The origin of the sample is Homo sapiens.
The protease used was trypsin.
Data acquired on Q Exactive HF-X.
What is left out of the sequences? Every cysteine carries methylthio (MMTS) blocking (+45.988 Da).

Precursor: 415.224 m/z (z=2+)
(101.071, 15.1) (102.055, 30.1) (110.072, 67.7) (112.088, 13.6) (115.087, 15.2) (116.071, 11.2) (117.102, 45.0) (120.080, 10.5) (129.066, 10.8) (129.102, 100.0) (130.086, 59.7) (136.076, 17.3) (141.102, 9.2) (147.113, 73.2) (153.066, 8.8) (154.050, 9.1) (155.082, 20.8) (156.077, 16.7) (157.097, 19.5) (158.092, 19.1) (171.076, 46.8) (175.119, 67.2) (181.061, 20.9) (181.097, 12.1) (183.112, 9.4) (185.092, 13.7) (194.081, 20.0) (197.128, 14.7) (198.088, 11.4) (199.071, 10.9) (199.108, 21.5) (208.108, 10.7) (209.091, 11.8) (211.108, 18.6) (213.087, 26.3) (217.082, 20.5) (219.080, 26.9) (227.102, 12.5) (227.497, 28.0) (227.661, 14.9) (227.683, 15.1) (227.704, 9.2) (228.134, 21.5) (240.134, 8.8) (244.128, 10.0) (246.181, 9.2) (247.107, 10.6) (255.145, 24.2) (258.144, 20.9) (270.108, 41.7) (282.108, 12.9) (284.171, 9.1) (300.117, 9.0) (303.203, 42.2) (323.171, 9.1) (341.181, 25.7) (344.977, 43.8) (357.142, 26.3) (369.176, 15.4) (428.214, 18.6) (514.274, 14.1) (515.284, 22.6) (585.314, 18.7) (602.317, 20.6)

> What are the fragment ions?
* 147.113 = y1 +K
* 246.181 = y2 +V
* 303.203 = y3 +G
* 515.284 = y5 +PD
* 258.144 = y5 2+
* 602.317 = y6 +S
* 228.134 = b2 +VQ
* 129.102 = y1-H2O
* 130.086 = y1-NH3
* 211.108 = b2-NH3
* 101.071 = Q immonium

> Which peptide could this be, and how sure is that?
1. VQSPDGVK, probability 0.98

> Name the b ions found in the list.
b2.